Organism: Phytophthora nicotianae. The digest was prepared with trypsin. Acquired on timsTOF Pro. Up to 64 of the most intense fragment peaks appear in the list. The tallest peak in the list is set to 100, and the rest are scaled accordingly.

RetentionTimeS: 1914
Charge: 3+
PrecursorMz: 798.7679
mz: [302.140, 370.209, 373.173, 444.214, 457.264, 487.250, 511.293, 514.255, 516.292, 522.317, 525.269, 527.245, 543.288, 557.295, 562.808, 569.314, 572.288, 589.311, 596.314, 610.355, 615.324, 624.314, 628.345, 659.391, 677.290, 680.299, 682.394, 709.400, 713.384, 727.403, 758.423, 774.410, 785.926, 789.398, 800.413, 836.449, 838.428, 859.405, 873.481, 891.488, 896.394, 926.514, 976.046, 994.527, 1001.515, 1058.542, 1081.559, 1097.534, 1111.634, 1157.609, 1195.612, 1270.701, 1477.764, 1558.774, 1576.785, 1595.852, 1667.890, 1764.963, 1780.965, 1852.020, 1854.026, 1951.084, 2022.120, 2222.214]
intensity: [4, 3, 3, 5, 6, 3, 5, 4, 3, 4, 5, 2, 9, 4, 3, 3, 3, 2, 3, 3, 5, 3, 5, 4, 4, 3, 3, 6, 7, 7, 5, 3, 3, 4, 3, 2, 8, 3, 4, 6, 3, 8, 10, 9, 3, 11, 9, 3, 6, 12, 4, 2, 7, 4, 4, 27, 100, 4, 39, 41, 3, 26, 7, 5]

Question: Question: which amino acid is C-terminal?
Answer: That is arginine (R).

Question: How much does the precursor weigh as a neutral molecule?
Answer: Multiplying (m/z − 1.00728) by 3 gives a neutral mass of 2393.282 Da.

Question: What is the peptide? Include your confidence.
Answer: ATAEAVALPSNVIVGENVHYLAR
Estimated confidence: 99%

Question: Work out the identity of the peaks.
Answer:
758.423  y6
1001.515  y8
1058.542  y9
1157.609  y10
1270.701  y11
785.926  y14++
1667.890  y15
1780.965  y16
1852.020  y17
926.514  y17++
1951.084  y18
976.046  y18++
2022.120  y19
2222.214  y21
373.173  b4
444.214  b5
543.288  b6
727.403  b8
525.269  b6-H2O
596.314  b7-H2O
709.400  b8-H2O
511.293  PSNVI internal
610.355  PSNVIV internal